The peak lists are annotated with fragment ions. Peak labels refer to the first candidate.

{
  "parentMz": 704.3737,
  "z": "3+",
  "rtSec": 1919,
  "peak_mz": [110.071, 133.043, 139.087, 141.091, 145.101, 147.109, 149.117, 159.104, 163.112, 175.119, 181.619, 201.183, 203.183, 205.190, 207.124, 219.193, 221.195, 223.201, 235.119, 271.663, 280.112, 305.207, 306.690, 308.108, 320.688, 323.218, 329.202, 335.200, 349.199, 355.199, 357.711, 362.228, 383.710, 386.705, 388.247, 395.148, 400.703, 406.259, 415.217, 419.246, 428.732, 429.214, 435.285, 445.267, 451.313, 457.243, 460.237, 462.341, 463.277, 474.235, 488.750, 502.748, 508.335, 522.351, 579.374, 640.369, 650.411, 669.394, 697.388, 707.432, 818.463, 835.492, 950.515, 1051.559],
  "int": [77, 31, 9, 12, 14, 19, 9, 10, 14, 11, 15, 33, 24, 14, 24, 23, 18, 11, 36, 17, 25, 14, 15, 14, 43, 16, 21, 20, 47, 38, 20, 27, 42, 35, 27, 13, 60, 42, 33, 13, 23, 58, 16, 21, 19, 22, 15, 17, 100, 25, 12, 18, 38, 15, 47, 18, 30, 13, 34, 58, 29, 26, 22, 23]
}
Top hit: unassigned
Measured neutral mass: 2110.099 Da

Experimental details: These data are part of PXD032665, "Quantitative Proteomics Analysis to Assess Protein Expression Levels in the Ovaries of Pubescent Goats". Sample source (organism): Capra hircus. Recorded for this sample: strain: Anhui white goat; material: ovary; itraq mix: prepubertal and pubertal ovaries. The digestion used trypsin. Acquired on Q Exactive HF.